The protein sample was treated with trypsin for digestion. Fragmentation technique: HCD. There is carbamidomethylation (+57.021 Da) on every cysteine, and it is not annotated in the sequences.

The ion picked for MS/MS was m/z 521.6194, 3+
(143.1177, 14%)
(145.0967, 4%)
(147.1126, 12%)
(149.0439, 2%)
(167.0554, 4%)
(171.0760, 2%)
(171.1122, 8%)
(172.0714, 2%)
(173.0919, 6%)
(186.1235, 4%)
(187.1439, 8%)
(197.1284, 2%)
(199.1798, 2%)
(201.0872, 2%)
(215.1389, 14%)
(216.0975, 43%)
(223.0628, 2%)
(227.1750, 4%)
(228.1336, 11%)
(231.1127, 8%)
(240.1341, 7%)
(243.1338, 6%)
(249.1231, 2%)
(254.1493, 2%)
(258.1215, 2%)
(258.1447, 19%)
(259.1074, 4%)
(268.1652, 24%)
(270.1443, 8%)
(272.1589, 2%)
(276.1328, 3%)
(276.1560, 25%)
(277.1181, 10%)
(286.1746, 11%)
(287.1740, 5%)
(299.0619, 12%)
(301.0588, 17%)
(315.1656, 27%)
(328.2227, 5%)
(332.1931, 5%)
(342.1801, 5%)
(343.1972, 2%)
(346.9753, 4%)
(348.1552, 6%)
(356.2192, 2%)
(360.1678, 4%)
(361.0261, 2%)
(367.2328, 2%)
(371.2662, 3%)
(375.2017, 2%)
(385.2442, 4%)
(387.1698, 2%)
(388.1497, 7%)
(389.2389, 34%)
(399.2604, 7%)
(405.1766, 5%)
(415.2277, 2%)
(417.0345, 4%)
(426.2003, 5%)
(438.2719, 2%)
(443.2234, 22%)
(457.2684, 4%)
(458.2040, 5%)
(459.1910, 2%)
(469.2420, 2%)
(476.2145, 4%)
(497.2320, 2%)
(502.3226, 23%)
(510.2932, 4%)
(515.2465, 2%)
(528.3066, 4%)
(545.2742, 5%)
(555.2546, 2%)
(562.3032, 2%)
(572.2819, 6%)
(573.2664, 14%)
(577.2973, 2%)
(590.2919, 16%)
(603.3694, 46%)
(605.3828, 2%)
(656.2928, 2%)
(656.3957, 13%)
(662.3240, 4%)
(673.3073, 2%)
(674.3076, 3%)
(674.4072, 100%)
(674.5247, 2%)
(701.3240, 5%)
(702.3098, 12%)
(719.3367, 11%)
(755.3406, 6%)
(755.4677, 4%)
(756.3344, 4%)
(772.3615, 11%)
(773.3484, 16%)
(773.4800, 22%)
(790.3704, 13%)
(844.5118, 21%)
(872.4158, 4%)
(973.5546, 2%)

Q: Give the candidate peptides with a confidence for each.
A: TNVQFEAVATLLEK (firm, 99%)

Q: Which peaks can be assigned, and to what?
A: internal AV-CO at 143.1177, internal AT-CO at 145.0967, y1 at 147.1126, internal AV at 171.1122, internal AT at 173.0919, internal TL-CO at 187.1439, internal TL-H2O at 197.1284, internal LL-CO at 199.1798, internal EA at 201.0872, internal TL at 215.1389, b2 at 216.0975, internal LL at 227.1750, internal VQ at 228.1336, internal LE at 243.1338, internal FE-CO at 249.1231, internal VAT-H2O at 254.1493, y2-H2O at 258.1447, internal FE-H2O at 259.1074, internal ATL-H2O at 268.1652, internal VAT at 272.1589, internal QF at 276.1328, y2 at 276.1560, internal FE at 277.1181, internal ATL at 286.1746, a3 at 287.1740, b3 at 315.1656, internal TLL at 328.2227, internal AVAT at 343.1972, internal FEA at 348.1552, internal LLE at 356.2192, internal VQF at 375.2017, internal VATL at 385.2442, y3 at 389.2389, internal ATLL at 399.2604, internal QFE at 405.1766, a4 at 415.2277, b4-NH3 at 426.2003, b4 at 443.2234, internal TLLE at 457.2684, internal QFEA at 476.2145, y4 at 502.3226, b5-H2O at 572.2819, b5-NH3 at 573.2664, b5 at 590.2919, y5 at 603.3694, y6-H2O at 656.3957, y6 at 674.4072, b6-H2O at 701.3240, b6-NH3 at 702.3098, b6 at 719.3367, y7-H2O at 755.4677, b7-H2O at 772.3615, b7-NH3 at 773.3484, y7 at 773.4800, b7 at 790.3704, y8 at 844.5118, b8-NH3 at 872.4158, y9 at 973.5546

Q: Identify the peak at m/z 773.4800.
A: Assignment for m/z 773.4800: y7, i.e. the last 7 residues (VATLLEK), charge 1+.